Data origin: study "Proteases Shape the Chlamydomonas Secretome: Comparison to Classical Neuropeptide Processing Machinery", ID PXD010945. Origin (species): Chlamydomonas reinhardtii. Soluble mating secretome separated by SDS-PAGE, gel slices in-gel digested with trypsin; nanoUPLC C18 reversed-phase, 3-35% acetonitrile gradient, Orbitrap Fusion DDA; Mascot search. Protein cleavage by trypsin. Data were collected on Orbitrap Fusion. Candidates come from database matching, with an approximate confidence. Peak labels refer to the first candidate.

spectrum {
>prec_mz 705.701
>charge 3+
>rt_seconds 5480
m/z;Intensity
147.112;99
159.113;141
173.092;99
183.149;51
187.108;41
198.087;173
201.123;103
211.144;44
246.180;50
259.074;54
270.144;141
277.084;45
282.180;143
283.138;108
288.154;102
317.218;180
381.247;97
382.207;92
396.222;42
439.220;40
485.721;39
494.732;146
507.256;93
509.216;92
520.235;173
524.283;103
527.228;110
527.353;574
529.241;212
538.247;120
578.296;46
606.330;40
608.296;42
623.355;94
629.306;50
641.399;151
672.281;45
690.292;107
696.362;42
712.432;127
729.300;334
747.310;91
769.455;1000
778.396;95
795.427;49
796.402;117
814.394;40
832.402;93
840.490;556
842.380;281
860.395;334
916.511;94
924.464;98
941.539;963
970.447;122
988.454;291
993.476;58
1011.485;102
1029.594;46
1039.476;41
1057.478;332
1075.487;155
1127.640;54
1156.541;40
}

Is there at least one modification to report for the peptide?
Affirmative: oxidation on M2.

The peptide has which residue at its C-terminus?
K, lysine.

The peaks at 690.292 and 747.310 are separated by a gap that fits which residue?
The gap comes to 57.018. The residue that fits is glycine (G), residue mass 57.021.

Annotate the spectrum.
147.112 y1 +K
246.180 y2 +V
317.218 y3 +A
159.113 y3^2
527.353 y5 +PI
641.399 y6 +N
712.432 y7 +A
769.455 y8 +G
840.490 y9 +A
941.539 y10 +T
1127.640 y12 +SV
277.084 b2 +EM[Oxidation]
527.228 b4 +IH
690.292 b5 +Y
747.310 b6 +G
860.395 b7 +L
988.454 b8 +Q
494.732 b8^2
1075.487 b9 +S
538.247 b9^2
259.074 b2-18
509.216 b4-18
672.281 b5-18
729.300 b6-18
796.402 b7-64
842.380 b7-18
970.447 b8-18
485.721 b8-18^2
1011.485 b9-64
1057.478 b9-18
529.241 b9-18^2
1156.541 b10-18
832.402 a7
173.092 internal-TA
183.149 internal-PI-28
187.108 internal-SV
201.123 internal-VT
211.144 internal-PI
270.144 internal-SVT-18
282.180 internal-PIA
283.138 internal-ANP
288.154 internal-SVT
381.247 internal-PIAV
396.222 internal-ANPI

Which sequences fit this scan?
EM[Oxidation]IHYGLQSVTAGANPIAVK
Confidence in the match: firm, 99%
Other contenders: none found

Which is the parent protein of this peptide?
RuBisCO large subunit-binding protein subunit alpha, chloroplastic (Q42694), residues 131 to 150 (other genes whose proteins hold it: 1).

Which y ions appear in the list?
y1, y2, y3, y5, y6, y7, y8, y9, y10 and y12.

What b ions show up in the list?
b2, b4, b5, b6, b7, b8 and b9.

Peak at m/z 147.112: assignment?
m/z 147.112 = y1; the last residue (K), charge 1+.